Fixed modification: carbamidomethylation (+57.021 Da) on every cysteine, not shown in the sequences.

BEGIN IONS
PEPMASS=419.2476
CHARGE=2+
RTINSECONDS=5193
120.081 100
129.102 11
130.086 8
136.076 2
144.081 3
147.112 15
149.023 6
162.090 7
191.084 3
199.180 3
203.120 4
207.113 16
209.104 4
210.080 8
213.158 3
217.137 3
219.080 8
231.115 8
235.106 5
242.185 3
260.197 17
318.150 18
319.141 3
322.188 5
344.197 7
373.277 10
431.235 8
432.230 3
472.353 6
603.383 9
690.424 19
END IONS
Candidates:
* FSMVLLK - near certain
Modified residues: none; Formula: C40H68N8O9S; Error: -2.8 ppm; Matched intensity: 83%; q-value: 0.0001; Measured neutral mass: 836.481 Da; Residues whose order the peaks leave open: none
Identified fragments: 147.11 [y1], 260.20 [y2], 373.28 [y3], 472.35 [y4], 603.38 [y5], 690.42 [y6], 235.11 [b2], 129.10 [y1-H2O], 130.09 [y1-NH3], 242.19 [y2-H2O], 207.11 [a2], 191.08 [int SM-CO], 203.12 [int MV-CO], 213.16 [int VL], 219.08 [int SM], 231.12 [int MV], 318.15 [int SMV], 344.20 [int MVL], 120.08 [F immonium]

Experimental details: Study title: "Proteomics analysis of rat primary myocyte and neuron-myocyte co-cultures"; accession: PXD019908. Taxonomy: Rattus norvegicus. The digesting enzyme was trypsin. The spectra were recorded on Q Exactive.